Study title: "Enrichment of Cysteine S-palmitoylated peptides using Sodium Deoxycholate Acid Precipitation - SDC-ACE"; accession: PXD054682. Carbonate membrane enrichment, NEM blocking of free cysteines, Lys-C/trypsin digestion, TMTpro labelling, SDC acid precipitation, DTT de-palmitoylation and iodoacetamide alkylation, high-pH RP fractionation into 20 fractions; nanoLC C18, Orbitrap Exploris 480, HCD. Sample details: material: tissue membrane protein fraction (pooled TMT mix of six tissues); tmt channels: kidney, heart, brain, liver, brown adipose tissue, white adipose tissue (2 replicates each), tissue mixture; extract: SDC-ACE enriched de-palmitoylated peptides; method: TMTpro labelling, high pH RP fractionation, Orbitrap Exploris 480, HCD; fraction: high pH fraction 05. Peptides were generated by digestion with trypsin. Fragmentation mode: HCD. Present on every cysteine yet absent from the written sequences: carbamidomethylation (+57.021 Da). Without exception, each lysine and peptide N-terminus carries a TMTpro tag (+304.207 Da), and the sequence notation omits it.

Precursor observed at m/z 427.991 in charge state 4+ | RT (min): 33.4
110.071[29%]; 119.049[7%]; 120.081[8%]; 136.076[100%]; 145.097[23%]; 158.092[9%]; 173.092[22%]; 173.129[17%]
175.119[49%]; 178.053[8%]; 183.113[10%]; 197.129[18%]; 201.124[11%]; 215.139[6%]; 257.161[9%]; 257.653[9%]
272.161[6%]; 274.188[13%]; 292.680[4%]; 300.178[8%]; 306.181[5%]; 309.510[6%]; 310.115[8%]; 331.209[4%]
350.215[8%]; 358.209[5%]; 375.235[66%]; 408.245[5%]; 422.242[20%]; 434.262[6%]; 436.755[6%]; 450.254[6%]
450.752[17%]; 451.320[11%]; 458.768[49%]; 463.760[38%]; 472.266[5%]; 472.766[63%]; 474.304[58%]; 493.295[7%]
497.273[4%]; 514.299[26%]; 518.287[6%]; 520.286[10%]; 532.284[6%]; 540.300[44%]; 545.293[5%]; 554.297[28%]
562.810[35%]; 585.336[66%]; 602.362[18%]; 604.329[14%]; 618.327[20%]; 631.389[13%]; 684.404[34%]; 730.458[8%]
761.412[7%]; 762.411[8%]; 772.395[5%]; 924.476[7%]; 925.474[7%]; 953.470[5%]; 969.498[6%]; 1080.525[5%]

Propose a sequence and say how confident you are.
RTHSGTYQVTVR
Reliability: 0.99
Other possibilities: none found

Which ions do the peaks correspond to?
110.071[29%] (H immonium); 119.049[7%] (unknown); 120.081[8%] (unknown); 136.076[100%] (Y immonium); 145.097[23%] (unknown); 158.092[9%] (y1-NH3); 173.092[22%] (unknown); 173.129[17%] (int. VT-CO)
175.119[49%] (y1); 178.053[8%] (unknown); 183.113[10%] (int. VT-H2O); 197.129[18%] (unknown); 201.124[11%] (int. VT); 215.139[6%] (unknown); 257.161[9%] (y2-NH3); 257.653[9%] (unknown)
272.161[6%] (unknown); 274.188[13%] (y2); 292.680[4%] (y5-H2O 2+); 300.178[8%] (unknown); 306.181[5%] (unknown); 309.510[6%] (unknown); 310.115[8%] (unknown); 331.209[4%] (unknown)
350.215[8%] (b3 2+); 358.209[5%] (y3-NH3); 375.235[66%] (y3); 408.245[5%] (unknown); 422.242[20%] (b5 2+); 434.262[6%] (unknown); 436.755[6%] (unknown); 450.254[6%] (unknown)
450.752[17%] (unknown); 451.320[11%] (unknown); 458.768[49%] (unknown); 463.760[38%] (b6-H2O 2+); 472.266[5%] (unknown); 472.766[63%] (b6 2+); 474.304[58%] (y4); 493.295[7%] (unknown)
497.273[4%] (unknown); 514.299[26%] (unknown); 518.287[6%] (unknown); 520.286[10%] (unknown); 532.284[6%] (unknown); 540.300[44%] (unknown); 545.293[5%] (b7-H2O 2+); 554.297[28%] (b7 2+)
562.810[35%] (unknown); 585.336[66%] (y5-NH3); 602.362[18%] (y5); 604.329[14%] (unknown); 618.327[20%] (b8 2+); 631.389[13%] (unknown); 684.404[34%] (unknown); 730.458[8%] (unknown)
761.412[7%] (unknown); 762.411[8%] (unknown); 772.395[5%] (unknown); 924.476[7%] (unknown); 925.474[7%] (unknown); 953.470[5%] (unknown); 969.498[6%] (unknown); 1080.525[5%] (unknown)

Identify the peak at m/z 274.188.
At m/z 274.188: y2, corresponding to the last 2 residues (VR), charge 1+.

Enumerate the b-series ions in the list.
b3, b5, b6, b7 and b8.